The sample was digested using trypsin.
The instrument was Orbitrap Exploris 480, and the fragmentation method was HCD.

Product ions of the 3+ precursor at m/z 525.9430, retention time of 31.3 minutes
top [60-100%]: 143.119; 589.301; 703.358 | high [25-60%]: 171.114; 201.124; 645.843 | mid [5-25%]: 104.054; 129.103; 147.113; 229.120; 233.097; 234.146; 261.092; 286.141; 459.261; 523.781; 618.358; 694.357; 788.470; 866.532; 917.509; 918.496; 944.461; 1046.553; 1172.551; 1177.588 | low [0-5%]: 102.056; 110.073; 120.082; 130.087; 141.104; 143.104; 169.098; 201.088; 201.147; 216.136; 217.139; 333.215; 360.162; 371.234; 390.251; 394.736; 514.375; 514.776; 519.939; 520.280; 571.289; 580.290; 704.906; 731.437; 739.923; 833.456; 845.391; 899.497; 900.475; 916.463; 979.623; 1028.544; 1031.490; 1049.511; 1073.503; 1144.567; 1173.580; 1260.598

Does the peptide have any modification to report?
No, none to report.

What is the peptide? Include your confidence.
{"GLDIMEEGIREVSK": "almost certain, 99%"}

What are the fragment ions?
102.06,imm E
104.05,imm M
129.10,y1-H2O+
130.09,y1-NH3+
143.12,a2+
147.11,y1+
171.11,b2+
201.12,int LD-CO
216.14,y2-H2O+
229.12,int LD
233.10,int ME-CO
234.15,y2+
261.09,int ME
286.14,b3+
333.22,y3+
360.16,int DIM
394.74,y7++
459.26,y8++
514.78,y9-H2O++
519.94,prec-H2O+++
523.78,y9++
580.29,y10-H2O++
589.30,y10++
618.36,y5+
645.84,y11++
694.36,y12-H2O++
703.36,y12++
788.47,y7+
899.50,y8-H2O+
900.48,y8-NH3+
917.51,y8+
1028.54,y9-H2O+
1046.55,y9+
1177.59,y10+

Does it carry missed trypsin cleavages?
1; cleavage was missed after R10.